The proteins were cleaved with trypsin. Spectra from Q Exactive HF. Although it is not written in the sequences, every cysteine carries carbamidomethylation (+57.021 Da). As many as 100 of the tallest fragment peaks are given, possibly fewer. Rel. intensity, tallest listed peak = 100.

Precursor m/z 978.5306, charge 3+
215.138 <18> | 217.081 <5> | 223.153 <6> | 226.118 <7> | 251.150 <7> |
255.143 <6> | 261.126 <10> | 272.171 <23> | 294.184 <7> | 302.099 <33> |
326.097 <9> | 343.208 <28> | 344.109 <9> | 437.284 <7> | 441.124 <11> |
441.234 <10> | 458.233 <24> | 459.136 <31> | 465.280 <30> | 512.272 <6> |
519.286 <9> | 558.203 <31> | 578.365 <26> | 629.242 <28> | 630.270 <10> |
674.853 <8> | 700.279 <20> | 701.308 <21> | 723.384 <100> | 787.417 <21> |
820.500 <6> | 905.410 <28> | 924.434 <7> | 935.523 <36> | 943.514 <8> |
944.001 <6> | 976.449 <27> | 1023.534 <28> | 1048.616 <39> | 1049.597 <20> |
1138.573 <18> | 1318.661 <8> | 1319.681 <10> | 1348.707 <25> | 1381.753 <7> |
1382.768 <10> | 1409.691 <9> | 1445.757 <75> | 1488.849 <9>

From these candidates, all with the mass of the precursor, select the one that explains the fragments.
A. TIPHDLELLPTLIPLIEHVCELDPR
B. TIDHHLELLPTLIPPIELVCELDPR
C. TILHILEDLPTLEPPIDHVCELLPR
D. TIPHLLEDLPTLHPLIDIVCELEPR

The answer is TILHILEDLPTLEPPIDHVCELLPR, option C. Counting the matched b and y ions gives 2 for A, 2 for B, 17 for C and 2 for D.

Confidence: 99%
Peak assignments:
m/z 215.138: b2
m/z 251.150: int(LH)
m/z 255.143: y2-NH3
m/z 272.171: y2
m/z 441.234: int(PTLE)
m/z 465.280: b4
m/z 512.272: y8++
m/z 578.365: b5
m/z 674.853: y11++
m/z 723.384: y12++
m/z 787.417: y6
m/z 820.500: b7
m/z 935.523: b8
m/z 943.514: y16++
m/z 1023.534: y8
m/z 1048.616: b9
m/z 1138.573: y9
m/z 1348.707: y11
m/z 1445.757: y12
m/z 1488.849: b13